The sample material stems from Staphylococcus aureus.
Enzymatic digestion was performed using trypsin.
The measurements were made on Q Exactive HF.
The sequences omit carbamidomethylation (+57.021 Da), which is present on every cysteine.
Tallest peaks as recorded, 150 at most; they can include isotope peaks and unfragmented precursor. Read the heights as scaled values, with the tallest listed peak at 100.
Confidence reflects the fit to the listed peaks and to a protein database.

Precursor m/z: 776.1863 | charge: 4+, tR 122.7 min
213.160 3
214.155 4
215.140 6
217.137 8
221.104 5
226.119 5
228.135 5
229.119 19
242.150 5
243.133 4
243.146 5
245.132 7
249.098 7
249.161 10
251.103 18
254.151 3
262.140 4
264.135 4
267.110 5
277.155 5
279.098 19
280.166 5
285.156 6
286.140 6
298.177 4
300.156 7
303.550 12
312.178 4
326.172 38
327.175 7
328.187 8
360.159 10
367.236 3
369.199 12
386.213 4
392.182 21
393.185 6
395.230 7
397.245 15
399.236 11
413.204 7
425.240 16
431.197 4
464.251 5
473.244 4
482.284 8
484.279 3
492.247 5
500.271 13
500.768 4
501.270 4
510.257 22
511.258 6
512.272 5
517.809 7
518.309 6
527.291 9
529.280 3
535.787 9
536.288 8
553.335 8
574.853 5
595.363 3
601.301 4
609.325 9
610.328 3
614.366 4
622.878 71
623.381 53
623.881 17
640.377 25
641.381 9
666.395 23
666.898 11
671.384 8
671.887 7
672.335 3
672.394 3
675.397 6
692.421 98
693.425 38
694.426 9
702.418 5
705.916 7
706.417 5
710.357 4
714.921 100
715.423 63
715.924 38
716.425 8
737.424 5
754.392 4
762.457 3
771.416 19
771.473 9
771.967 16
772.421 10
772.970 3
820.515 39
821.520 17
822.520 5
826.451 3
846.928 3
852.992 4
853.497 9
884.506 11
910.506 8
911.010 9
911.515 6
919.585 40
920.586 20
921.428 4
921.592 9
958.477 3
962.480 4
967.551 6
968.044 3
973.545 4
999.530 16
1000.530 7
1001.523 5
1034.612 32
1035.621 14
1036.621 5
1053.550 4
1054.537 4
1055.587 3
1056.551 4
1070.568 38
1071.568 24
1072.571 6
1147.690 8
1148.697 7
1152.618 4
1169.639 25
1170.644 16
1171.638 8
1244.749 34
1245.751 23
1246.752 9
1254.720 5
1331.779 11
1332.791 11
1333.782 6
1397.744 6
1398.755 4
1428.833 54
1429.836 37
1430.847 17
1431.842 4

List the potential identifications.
{"NKGVQLMLDAVIDYLPSPLDVKPIIGHR": 0.99}

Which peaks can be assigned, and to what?
312.178 -> y2+ | 369.199 -> y3+ | 482.284 -> y4+ | 595.363 -> y5+ | 692.421 -> y6+ | 820.515 -> y7+ | 919.585 -> y8+ | 1034.612 -> y9+ | 517.809 -> y9++ | 1147.690 -> y10+ | 1244.749 -> y11+ | 622.878 -> y11++ | 1331.779 -> y12+ | 666.395 -> y12++ | 1428.833 -> y13+ | 714.921 -> y13++ | 852.992 -> y15++ | 910.506 -> y16++ | 243.146 -> b2+ | 399.236 -> b4+ | 527.291 -> b5+ | 640.377 -> b6+ | 771.416 -> b7+ | 386.213 -> b7++ | 884.506 -> b8+ | 999.530 -> b9+ | 500.271 -> b9++ | 1070.568 -> b10+ | 535.787 -> b10++ | 1169.639 -> b11+ | 1397.744 -> b13+ | 675.397 -> y6-NH3+ | 614.366 -> y11-NH3++ | 705.916 -> y13-H2O++ | 762.457 -> y14-H2O++ | 226.119 -> b2-NH3+ | 754.392 -> b7-NH3+ | 1053.550 -> b10-NH3+ | 1152.618 -> b11-NH3+ | 213.160 -> internal-VI | 214.155 -> internal-QL-CO | 217.137 -> internal-LM-CO | 228.135 -> internal-VQ | 229.119 -> internal-LD | 242.150 -> internal-QL | 245.132 -> internal-LM | 249.161 -> internal-YL-CO | 251.103 -> internal-DY-CO | 277.155 -> internal-YL | 279.098 -> internal-DY | 280.166 -> internal-LPS-H2O | 285.156 -> internal-GVQ | 286.140 -> internal-DAV | 298.177 -> internal-LPS | 300.156 -> internal-LDA | 326.172 -> internal-PLD | 328.187 -> internal-VID | 360.159 -> internal-MLD | 392.182 -> internal-IDY | 395.230 -> internal-LPSP | 413.204 -> internal-SPLD | 425.240 -> internal-PLDV | 431.197 -> internal-MLDA | 473.244 -> internal-LMLD | 510.257 -> internal-PSPLD | 518.309 -> internal-PIIGH | 553.335 -> internal-PLDVK | 609.325 -> internal-PSPLDV | 327.175 -> internal-PLD iso1 | 393.185 -> internal-IDY iso1 | 500.768 -> b9++ iso1 | 501.270 -> b9++ iso2 | 511.258 -> internal-PSPLD iso1 | 536.288 -> b10++ iso1 | 610.328 -> internal-PSPLDV iso1 | 623.381 -> y11++ iso1 | 623.881 -> y11++ iso2 | 641.381 -> b6+ iso1 | 666.898 -> y12++ iso1 | 693.425 -> y6+ iso1 | 694.426 -> y6+ iso2 | 706.417 -> y13-H2O++ iso1 | 715.423 -> y13++ iso1 | 715.924 -> y13++ iso2 | 716.425 -> y13++ iso3 | 772.421 -> b7+ iso1 | 821.520 -> y7+ iso1 | 822.520 -> y7+ iso2 | 853.497 -> y15++ iso1 | 911.010 -> y16++ iso1 | 911.515 -> y16++ iso2 | 920.586 -> y8+ iso1 | 921.592 -> y8+ iso2 | 1000.530 -> b9+ iso1 | 1035.621 -> y9+ iso1 | 1036.621 -> y9+ iso2 | 1071.568 -> b10+ iso1 | 1072.571 -> b10+ iso2 | 1148.697 -> y10+ iso1 | 1170.644 -> b11+ iso1 | 1171.638 -> b11+ iso2 | 1245.751 -> y11+ iso1 | 1246.752 -> y11+ iso2 | 1332.791 -> y12+ iso1 | 1398.755 -> b13+ iso1 | 1429.836 -> y13+ iso1 | 1430.847 -> y13+ iso2 | 1431.842 -> y13+ iso3

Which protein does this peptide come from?
Elongation factor G (fusA, P68790), residues 264 to 291.

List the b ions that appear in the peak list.
b2, b4, b5, b6, b7, b8, b9, b10, b11 and b13.